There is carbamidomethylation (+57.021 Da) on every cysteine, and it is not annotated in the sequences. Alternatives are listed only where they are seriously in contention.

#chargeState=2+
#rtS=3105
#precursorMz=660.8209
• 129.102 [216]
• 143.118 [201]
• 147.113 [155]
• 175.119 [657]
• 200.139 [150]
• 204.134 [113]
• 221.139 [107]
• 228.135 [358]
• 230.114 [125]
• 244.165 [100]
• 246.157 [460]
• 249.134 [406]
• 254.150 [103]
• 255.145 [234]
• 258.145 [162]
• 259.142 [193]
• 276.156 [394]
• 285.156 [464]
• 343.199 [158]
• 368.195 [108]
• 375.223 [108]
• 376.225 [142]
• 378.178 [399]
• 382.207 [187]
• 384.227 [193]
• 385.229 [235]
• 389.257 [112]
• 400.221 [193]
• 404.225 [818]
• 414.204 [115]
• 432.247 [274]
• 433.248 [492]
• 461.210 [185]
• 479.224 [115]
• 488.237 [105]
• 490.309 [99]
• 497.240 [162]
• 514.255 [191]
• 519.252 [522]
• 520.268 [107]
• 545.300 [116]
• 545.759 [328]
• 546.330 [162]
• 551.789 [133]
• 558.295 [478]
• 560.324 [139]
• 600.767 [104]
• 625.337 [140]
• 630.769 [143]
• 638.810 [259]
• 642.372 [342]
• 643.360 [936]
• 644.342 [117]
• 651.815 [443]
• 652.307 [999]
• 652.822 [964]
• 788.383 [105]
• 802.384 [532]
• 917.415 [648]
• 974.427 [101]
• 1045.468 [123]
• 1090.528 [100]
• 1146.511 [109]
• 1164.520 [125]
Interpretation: RVQTAMDDGATR
Estimated confidence: 0.99
PTMs: none
Matched intensity: 32%
Cleavages seen: 6 of 11
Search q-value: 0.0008
Precursor neutral mass: 1319.627 Da
Residues the ladder does not order: V2-D7
Fragment matches: 175.119 y1, 230.114 internal-GAT, 259.142 y2-NH3, 400.221 internal-VQTA, 404.225 y4, 519.252 y5, 651.815 prec-H2O^2, 652.307 prec-NH3^2, 802.384 b7, 917.415 b8, 974.427 b9, 1045.468 b10, 1146.511 b11, 1164.520 y11

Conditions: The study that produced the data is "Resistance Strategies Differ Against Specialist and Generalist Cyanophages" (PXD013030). The sample: organism: Synechococcus; treatment: cyanophage infection. Proteolysis was carried out with trypsin. The spectra come from Q Exactive, and fragmentation was by HCD.